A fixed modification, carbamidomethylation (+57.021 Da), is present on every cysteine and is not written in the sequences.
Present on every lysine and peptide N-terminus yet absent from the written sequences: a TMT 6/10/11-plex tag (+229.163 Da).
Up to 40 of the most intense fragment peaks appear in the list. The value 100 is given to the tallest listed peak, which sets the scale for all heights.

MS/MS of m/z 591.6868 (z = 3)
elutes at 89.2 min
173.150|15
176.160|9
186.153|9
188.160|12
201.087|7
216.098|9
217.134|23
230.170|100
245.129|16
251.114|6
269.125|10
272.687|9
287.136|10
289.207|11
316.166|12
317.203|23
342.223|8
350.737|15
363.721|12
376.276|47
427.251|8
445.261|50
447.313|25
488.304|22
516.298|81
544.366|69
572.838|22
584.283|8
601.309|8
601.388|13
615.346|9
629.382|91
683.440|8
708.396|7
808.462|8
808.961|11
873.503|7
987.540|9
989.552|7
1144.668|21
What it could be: {"SQALPFAERPAK": "very high, 99%"}
Cleavages seen: 9 of 11; Residues whose order the peaks leave open: P5-F6, A7-E8
Ions assigned:
internal AE	201.087
internal PF-CO	217.134
intact tag	230.170
internal PF	245.129
y3 2+	272.687
a1	289.207
internal PFA	316.166
b1	317.203
y4-NH3 2+	342.223
y4 2+	350.737
y1	376.276
b2-H2O	427.251
b2	445.261
y2	447.313
a3	488.304
b3	516.298
y3	544.366
y8 2+	572.838
internal PFAER	601.309
a4	601.388
b9 2+	615.346
b4	629.382
y4-NH3	683.440
b6	873.503
y8	1144.668

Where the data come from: The sample under study is from Emiliania huxleyi. The digestion used trypsin. Which instrument and fragmentation? Q Exactive HF and HCD.